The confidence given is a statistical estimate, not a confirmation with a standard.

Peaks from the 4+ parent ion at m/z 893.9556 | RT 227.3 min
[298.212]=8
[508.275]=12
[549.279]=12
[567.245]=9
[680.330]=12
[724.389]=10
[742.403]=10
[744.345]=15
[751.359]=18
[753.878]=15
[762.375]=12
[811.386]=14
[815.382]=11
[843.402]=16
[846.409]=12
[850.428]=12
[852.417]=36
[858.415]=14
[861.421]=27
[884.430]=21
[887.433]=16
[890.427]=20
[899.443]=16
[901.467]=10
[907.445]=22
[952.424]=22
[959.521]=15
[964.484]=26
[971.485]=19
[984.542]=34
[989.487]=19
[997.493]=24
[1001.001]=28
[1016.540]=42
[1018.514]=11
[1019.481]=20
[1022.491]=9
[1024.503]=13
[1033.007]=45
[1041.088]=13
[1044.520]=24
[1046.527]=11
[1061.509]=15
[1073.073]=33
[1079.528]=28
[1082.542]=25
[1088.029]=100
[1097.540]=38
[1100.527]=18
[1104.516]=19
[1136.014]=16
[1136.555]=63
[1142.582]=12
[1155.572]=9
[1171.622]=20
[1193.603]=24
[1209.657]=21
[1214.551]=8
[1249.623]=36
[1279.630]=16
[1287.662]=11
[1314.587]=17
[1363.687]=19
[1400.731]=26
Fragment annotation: 1033.01 y20^2, 1097.54 b10, 1079.53 b10-H2O, 964.48 y9, 1082.54 y21^2, 1193.60 b11-NH3, 997.49 y19^2, 907.45 y8, 890.43 y17^2, 753.88 y14^2, 811.39 y15^2, 1024.50 y20-NH3^2, 680.33 y6, 549.28 b10^2, 742.40 b7, 724.39 b7-H2O, 567.25 y5
Candidates, best first:
1. QSKPVTTPEEIAQVATISAN[Deamidated]GDKEIGNIISDAM[Oxidation]K (confidence 85%)
2. something unlisted (confidence 15%)
Calculated monoisotopic mass: 3571.7927 Da | Bond coverage: 12 of 33 | Protein match: 60 kDa heat shock protein, mitochondrial (HSPD1, P10809) | Order not fixed by the main ion series: Q1-T7, P8-E10, I11-Q13, T16-I17, S18-A19, G21-I25, N27-I28, S30-K34

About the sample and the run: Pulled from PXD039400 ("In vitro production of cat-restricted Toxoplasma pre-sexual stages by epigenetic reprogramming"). Species in the dataset: Homo sapiens and Toxoplasma gondii RH. Sample details: strain: RH AP2XII-1 mAID / AP2XI-2 mAID; material: infected human foreskin fibroblast cells; genotype: AP2XII-1 and AP2XI-2 conditional double knockdown (auxin-inducible degron); treatment: indole-3-acetic acid (AP2 depletion); time: 48 h; medium: DMEM with 10% fetal bovine serum. Digestion: trypsin. Spectra from Q Exactive HF.